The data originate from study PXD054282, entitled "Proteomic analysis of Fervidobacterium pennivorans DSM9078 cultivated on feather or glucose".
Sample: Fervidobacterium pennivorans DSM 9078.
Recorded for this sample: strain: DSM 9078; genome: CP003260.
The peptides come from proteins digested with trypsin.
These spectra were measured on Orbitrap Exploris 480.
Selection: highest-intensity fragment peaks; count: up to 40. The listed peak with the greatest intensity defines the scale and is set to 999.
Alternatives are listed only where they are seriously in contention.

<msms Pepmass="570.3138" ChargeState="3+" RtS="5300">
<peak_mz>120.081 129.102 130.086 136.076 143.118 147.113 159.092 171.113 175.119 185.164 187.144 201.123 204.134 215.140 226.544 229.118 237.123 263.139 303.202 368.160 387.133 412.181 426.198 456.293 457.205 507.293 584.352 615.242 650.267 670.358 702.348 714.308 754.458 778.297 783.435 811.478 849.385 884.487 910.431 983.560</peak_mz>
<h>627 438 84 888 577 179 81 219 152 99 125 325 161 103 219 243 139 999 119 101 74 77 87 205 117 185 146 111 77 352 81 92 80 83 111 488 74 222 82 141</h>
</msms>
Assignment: GIVGGNEVVTIYGFVGK (very strong)
Mods: none
Intensity explained: 59%
Cleavages seen: 9 of 16
Organism: Fervidobacterium pennivorans
Precursor neutral mass: 1707.920 Da
Residues whose order the peaks leave open: G1-I2, V3-V8, G13-F14
Matched peaks:
y(1) 147.113
y(2) 204.134
y(3) 303.202
y(5) 507.293
y(6) 670.358
y(7) 783.435
y(8) 884.487
y(9) 983.560
b(2) 171.113
y(1)-18 129.102
y(1)-17 130.086
a(2) 143.118
internal TI-28 187.144
internal VT 201.123
internal TI 215.140
internal EV 229.118
internal YGF 368.160
imm F 120.081
imm Y 136.076
Apparently also in the isolation window: EQLLAM[Oxidation]VVGGIQAPIR (3+), giving y(1) 175.119, y(4) 456.293, y(5) 584.352, b(6) 702.348, y(7) 754.458, y(8) 811.478